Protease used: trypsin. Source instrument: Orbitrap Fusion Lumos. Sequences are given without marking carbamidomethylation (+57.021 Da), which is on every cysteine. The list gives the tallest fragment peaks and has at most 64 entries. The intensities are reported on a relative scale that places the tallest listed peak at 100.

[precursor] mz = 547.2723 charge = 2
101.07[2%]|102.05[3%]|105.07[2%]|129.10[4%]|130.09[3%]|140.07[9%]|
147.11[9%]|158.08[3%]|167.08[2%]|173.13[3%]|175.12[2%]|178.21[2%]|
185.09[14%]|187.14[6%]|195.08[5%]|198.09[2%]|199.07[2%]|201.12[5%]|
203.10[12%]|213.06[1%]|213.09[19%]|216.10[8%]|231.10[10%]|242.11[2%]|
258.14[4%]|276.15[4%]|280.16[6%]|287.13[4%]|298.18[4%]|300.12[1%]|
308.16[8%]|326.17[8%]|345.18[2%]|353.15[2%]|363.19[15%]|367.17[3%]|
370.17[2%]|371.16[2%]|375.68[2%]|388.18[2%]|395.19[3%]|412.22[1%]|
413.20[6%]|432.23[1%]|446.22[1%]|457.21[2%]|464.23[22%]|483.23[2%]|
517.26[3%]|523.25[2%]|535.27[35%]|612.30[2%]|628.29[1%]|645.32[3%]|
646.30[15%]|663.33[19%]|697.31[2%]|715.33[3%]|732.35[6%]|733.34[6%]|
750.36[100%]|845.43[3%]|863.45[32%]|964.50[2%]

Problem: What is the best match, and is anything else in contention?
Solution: {"ETISQATSEK": 0.99}

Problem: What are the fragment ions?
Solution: 750.36 [y7+], 535.27 [y5+], 863.45 [y8+], 464.23 [y4+], 213.09 [b2-H2O+], 663.33 [y6+], 363.19 [y3+], 646.30 [y6-NH3+], 203.10 [a2+], 231.10 [b2+], 147.11 [y1+], 326.17 [b3-H2O+], 216.10 [internal SQ], 733.34 [y7-NH3+], 732.35 [y7-H2O+], 413.20 [b4-H2O+], 201.12 [internal IS], 258.14 [y2-H2O+], 129.10 [y1-H2O+], 287.13 [internal SQA], 276.15 [y2+], 645.32 [y6-H2O+], 102.05 [a1+], 173.13 [internal IS-CO], 130.09 [y1-NH3+], 845.43 [y8-H2O+], 517.26 [y5-H2O+], 367.17 [y7-NH3++], 101.07 [imm(Q)], 612.30 [b6-H2O+], 198.09 [internal SQ-H2O], 388.18 [internal SQAT], 345.18 [y3-H2O+], 375.68 [y7++], 432.23 [y8++], 446.22 [y4-H2O+]

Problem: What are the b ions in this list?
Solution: b2.